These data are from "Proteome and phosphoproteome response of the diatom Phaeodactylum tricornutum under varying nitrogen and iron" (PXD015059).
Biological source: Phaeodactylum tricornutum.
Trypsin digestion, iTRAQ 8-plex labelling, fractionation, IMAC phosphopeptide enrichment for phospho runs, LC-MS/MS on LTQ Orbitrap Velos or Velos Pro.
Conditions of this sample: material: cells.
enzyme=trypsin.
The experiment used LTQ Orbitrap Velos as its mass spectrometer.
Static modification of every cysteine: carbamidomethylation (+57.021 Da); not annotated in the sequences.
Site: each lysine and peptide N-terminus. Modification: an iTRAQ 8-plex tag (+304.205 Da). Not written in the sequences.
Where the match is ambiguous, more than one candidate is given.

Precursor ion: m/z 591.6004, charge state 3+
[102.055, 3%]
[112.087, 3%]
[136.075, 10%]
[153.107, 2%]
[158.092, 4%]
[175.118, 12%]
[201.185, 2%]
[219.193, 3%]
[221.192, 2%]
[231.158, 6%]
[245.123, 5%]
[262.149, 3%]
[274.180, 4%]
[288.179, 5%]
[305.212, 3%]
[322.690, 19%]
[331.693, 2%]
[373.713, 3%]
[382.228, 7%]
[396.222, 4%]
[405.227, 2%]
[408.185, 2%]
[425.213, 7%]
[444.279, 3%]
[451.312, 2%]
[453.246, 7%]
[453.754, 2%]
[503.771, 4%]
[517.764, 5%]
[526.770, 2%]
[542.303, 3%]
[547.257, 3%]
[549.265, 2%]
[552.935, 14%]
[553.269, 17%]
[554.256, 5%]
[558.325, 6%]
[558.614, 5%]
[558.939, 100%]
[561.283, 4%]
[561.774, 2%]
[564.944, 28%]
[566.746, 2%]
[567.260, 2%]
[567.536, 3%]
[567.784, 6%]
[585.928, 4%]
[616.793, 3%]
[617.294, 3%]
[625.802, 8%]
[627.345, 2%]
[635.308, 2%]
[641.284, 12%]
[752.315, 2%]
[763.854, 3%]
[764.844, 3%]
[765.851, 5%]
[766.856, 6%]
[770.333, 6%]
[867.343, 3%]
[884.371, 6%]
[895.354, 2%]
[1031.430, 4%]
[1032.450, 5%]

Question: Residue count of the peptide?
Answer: Number of residues: 11.

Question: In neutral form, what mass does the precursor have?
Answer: Using (m/z − 1.00728) × 3, the mass is 1771.779 Da.

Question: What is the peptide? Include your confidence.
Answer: RNS[Phospho]FNESEYSR [99%]

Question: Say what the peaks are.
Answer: 102.055: E immonium; 112.087: R-17 immonium; 136.075: Y immonium; 158.092: y1-17; 175.118: y1; 231.158: b1^2; 245.123: y2-17; 262.149: y2; 288.179: b2^2; 305.212: whole tag; 322.690: b3-98^2; 396.222: b4-98^2; 408.185: y3-17; 425.213: y3; 453.246: b5-98^2; 517.764: b6-98^2; 554.256: y4; 558.325: b2-17; 558.939: precursor-98^3; 561.283: b7-98^2; 566.746: b6^2; 585.928: precursor-17^3; 625.802: b8-98^2; 641.284: y5; 752.315: y6-18; 770.333: y6; 867.343: y7-17; 884.371: y7; 1031.430: y8

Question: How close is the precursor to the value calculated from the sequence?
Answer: The error is -2.2 ppm, given a calculated m/z of 591.6017.

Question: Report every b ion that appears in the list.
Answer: b1, b2 and b6.

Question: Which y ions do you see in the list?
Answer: y1, y2, y3, y4, y5, y6, y7 and y8.

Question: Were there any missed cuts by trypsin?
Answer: Missed sites: 1, after R1.